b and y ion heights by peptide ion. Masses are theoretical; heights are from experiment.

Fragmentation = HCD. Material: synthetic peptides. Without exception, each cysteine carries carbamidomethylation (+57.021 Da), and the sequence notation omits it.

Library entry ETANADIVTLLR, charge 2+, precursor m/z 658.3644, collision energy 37
1. 175.119 4373 y1
2. 231.098 1567 b2
3. 288.203 1714 y2
4. 302.135 394 b3
5. 401.287 1797 y3
6. 416.178 269 b4
7. 487.215 341 b5
8. 502.335 6572 y4
9. 601.403 10000 y5
10. 602.242 129 b6
11. 714.487 8535 y6
12. 829.514 8457 y7
13. 900.551 5264 y8
14. 1014.594 3970 y9
15. 1085.631 3105 y10
16. 1186.679 155 y11

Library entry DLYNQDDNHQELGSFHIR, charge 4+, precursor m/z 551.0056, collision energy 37
1. 175.119 3149 y1
2. 213.135 1212 y3²⁺
3. 229.118 3750 b2
4. 286.669 981 y4²⁺
5. 288.203 1975 y2
6. 330.185 675 y5²⁺
7. 358.696 881 y6²⁺
8. 392.182 185 b3
9. 415.238 599 y7²⁺
10. 425.262 3489 y3
11. 446.562 188 y11³⁺
12. 484.904 175 y12³⁺
13. 523.246 204 y13³⁺
14. 572.330 2233 y4
15. 612.318 1658 y10²⁺
16. 659.362 2407 y5
17. 669.339 966 y11²⁺
18. 716.384 10000 y6
19. 726.853 876 y12²⁺
20. 784.366 2097 y13²⁺
21. 829.468 3882 y7
22. 848.395 711 y14²⁺
23. 905.417 657 y15²⁺
24. 958.510 3469 y8
25. 1086.569 2844 y9
26. 1223.628 411 y10

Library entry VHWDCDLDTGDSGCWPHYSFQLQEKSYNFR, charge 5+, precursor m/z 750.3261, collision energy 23
1. 175.119 238 y1
2. 237.135 3130 b2
3. 322.187 102 y2
4. 349.639 292 b5²⁺
5. 407.153 3025 b6²⁺
6. 407.714 266 y6²⁺
7. 423.214 1038 b3
8. 436.230 107 y3
9. 463.695 1804 b7²⁺
10. 472.235 154 y7²⁺
11. 521.208 3137 b8²⁺
12. 536.265 226 y8²⁺
13. 538.241 910 b4
14. 571.732 4282 b9²⁺
15. 592.807 305 y9²⁺
16. 599.294 100 y4
17. 600.243 254 b10²⁺
18. 616.301 248 y14³⁺
19. 648.651 644 y15³⁺
20. 656.836 243 y10²⁺
21. 657.756 339 b11²⁺
22. 686.326 815 y5
23. 698.271 1043 b5
24. 701.272 384 b12²⁺
25. 710.678 517 y16³⁺
26. 734.620 156 b18³⁺
27. 764.021 710 y17³⁺
28. 773.886 538 y12²⁺
29. 783.029 3484 y18³⁺
30. 812.039 5381 y19³⁺
31. 813.298 8481 b6
32. 850.382 4558 y20³⁺
33. 855.418 613 y13²⁺
34. 869.389 10000 y21³⁺
35. 903.071 4805 y22³⁺
36. 923.947 227 y14²⁺
37. 926.383 2642 b7
38. 941.414 3699 y23³⁺
39. 943.463 332 y7
40. 972.474 2063 y15²⁺
41. 1041.409 2576 b8
42. 1065.513 402 y16²⁺
43. 1071.522 202 y8
44. 1142.457 166 b9

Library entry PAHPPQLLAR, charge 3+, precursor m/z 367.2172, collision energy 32
1. 169.097 2196 b2
2. 175.119 8398 y1
3. 246.156 5059 y2
4. 306.156 6738 b3
5. 349.221 3892 y6²⁺
6. 359.240 10000 y3
7. 397.748 6948 y7²⁺
8. 403.209 3240 b4
9. 472.324 8911 y4
10. 500.262 1436 b5
11. 600.383 2622 y5
12. 628.320 1619 b6
13. 697.436 4858 y6
14. 794.488 3240 y7

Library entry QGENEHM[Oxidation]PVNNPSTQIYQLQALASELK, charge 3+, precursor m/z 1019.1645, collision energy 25
1. 147.113 699 y1
2. 260.197 1161 y2
3. 389.239 711 y3
4. 476.271 2478 y4
5. 519.719 265 b9²⁺
6. 547.309 3291 y5
7. 558.215 223 b5
8. 576.741 305 b10²⁺
9. 632.351 611 y11²⁺
10. 633.762 1710 b11²⁺
11. 660.393 2053 y6
12. 682.288 660 b12²⁺
13. 695.274 260 b6
14. 725.804 322 b13²⁺
15. 731.430 3008 y7
16. 752.922 338 y13²⁺
17. 776.328 1295 b14²⁺
18. 840.358 3433 b15²⁺
19. 842.310 1469 b7
20. 859.488 4480 y8
21. 895.488 3235 y16²⁺
22. 896.900 3440 b16²⁺
23. 952.510 354 y17²⁺
24. 972.572 4675 y9
25. 978.431 897 b17²⁺
26. 1009.531 264 y18²⁺
27. 1038.431 660 b9
28. 1042.461 902 b18²⁺
29. 1099.003 805 b19²⁺
30. 1100.631 4690 y10
31. 1107.592 668 y20²⁺
32. 1152.474 919 b10
33. 1163.032 338 b20²⁺
34. 1198.550 585 b21²⁺
35. 1255.092 333 b22²⁺
36. 1263.694 10000 y11
37. 1266.517 2084 b11
38. 1376.778 2932 y12
39. 1504.837 1074 y13
40. 1605.885 953 y14
41. 1789.969 332 y16

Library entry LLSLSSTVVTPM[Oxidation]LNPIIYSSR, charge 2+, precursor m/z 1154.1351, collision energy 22
1. 175.119 168 y1
2. 227.175 116 b2
3. 262.151 311 y2
4. 314.207 253 b3
5. 349.183 1102 y3
6. 427.292 123 b4
7. 512.246 2321 y4
8. 514.324 348 b5
9. 601.356 408 b6
10. 625.330 852 y5
11. 702.403 520 b7
12. 704.369 104 y12²⁺
13. 738.414 116 y6
14. 801.472 1779 b8
15. 835.467 1895 y7
16. 900.540 1951 b9
17. 940.993 254 y17²⁺
18. 949.510 815 y8
19. 997.535 309 y18²⁺
20. 1001.588 2410 b10
21. 1041.051 337 y19²⁺
22. 1062.594 186 y9
23. 1209.630 108 y10
24. 1245.676 106 b12
25. 1306.682 10000 y11
26. 1358.760 205 b13
27. 1407.730 6948 y12
28. 1472.803 511 b14
29. 1506.798 5811 y13
30. 1605.867 1130 y14
31. 1682.940 213 b16
32. 1706.915 485 y15
33. 1793.947 334 y16
34. 1796.024 348 b17
35. 1880.979 258 y17
36. 1959.087 162 b18

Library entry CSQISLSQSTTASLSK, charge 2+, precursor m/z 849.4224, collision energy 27
1. 147.113 1337 y1
2. 234.145 562 y2
3. 248.070 673 b2
4. 376.129 4082 b3
5. 434.261 1186 y4
6. 489.213 2390 b4
7. 689.329 560 b6
8. 776.361 714 b7
9. 794.425 1547 y8
10. 922.484 1161 y9
11. 1009.516 4453 y10
12. 1092.499 10000 b10
13. 1122.600 1907 y11
14. 1209.632 5972 y12
15. 1322.716 1929 y13
16. 1450.775 511 y14
17. 1464.700 1118 b14

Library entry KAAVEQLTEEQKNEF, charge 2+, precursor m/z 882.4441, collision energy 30
1. 166.086 628 y1
2. 200.139 1239 b2
3. 271.176 1976 b3
4. 370.245 4496 b4
5. 409.172 1249 y3
6. 485.764 479 b9²⁺
7. 499.287 2985 b5
8. 537.267 5399 y4
9. 627.346 2021 b6
10. 665.325 2110 y5
11. 678.362 641 b12²⁺
12. 735.383 7137 b13²⁺
13. 740.430 5510 b7
14. 782.878 458 y13²⁺
15. 794.368 1405 y6
16. 799.905 10000 b14²⁺
17. 841.478 2752 b8
18. 923.411 1498 y7
19. 970.520 3364 b9
20. 1024.458 2688 y8
21. 1099.563 5132 b10
22. 1137.542 1592 y9
23. 1227.622 4559 b11
24. 1265.601 881 y10
25. 1355.717 1390 b12
26. 1394.643 1242 y11

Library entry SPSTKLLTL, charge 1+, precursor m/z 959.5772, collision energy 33
1. 185.092 1993 b2
2. 272.124 754 b3
3. 373.172 2394 b4
4. 501.267 5835 b5
5. 614.351 10000 b6
6. 727.435 5830 b7
7. 828.483 2253 b8

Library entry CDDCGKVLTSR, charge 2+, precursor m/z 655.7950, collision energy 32
1. 175.119 3845 y1
2. 262.151 2629 y2
3. 276.065 4478 b2
4. 363.199 6060 y3
5. 391.092 6191 b3
6. 460.753 6006 y8²⁺
7. 476.283 9224 y4
8. 518.266 6343 y9²⁺
9. 551.122 1318 b4
10. 575.351 10000 y5
11. 575.780 3152 y10²⁺
12. 608.144 834 b5
13. 703.446 2520 y6
14. 736.239 1239 b6
15. 760.468 8042 y7
16. 835.307 2306 b7
17. 920.498 4634 y8
18. 948.391 964 b8
19. 1035.525 4080 y9
20. 1150.552 1241 y10

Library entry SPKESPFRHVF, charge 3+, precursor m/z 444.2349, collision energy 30
1. 157.097 2045 b3²⁺
2. 166.086 5762 y1
3. 185.092 1329 b2
4. 265.155 1284 y2
5. 313.187 440 b3
6. 313.661 103 b6²⁺
7. 353.195 66 y5²⁺
8. 401.722 797 y6²⁺
9. 402.214 474 y3
10. 442.230 1301 b4
11. 445.238 633 y7²⁺
12. 465.246 1266 b8²⁺
13. 509.759 883 y8²⁺
14. 529.262 716 b5
15. 533.775 10000 b9²⁺
16. 558.315 542 y4
17. 573.806 2773 y9²⁺
18. 583.309 2197 b10²⁺
19. 622.333 718 y10²⁺
20. 626.314 180 b6
21. 705.383 435 y5
22. 773.383 80 b7
23. 802.436 559 y6
24. 889.468 469 y7
25. 929.484 240 b8
26. 1018.510 353 y8
27. 1066.543 121 b9